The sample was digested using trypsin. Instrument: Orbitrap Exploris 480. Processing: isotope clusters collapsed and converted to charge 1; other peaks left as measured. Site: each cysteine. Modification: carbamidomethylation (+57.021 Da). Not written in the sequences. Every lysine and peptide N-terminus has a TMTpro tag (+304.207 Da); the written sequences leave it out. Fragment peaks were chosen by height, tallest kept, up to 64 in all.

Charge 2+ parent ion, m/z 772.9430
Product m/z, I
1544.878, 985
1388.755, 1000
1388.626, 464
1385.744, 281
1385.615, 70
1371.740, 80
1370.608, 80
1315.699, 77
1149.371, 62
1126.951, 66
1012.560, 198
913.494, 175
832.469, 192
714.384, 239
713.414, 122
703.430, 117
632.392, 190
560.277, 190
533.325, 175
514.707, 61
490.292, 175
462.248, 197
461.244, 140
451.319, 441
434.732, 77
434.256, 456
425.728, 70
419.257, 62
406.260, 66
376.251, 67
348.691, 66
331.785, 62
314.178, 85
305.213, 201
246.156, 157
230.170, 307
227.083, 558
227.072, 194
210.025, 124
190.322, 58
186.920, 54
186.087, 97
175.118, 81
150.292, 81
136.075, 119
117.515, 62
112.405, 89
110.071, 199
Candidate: EVVAEFDK
Confidence in the match: secure
PTMs: only the fixed ones | Calculated monoisotopic mass: 1543.8743 Da | Matched intensity: 36% | Backbone bonds with an ion: 6 of 7 | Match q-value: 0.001 | Stretches of unproven order: F6-D7
Explained peaks: precursor (1544.878), b1 (434.256), y1 (451.319), whole tag (305.213), y6 (1012.560), b5 (832.469), b3 (632.392), b2 (533.325), y5 (913.494), y3 (713.414), b4 (703.430), a1 (406.260)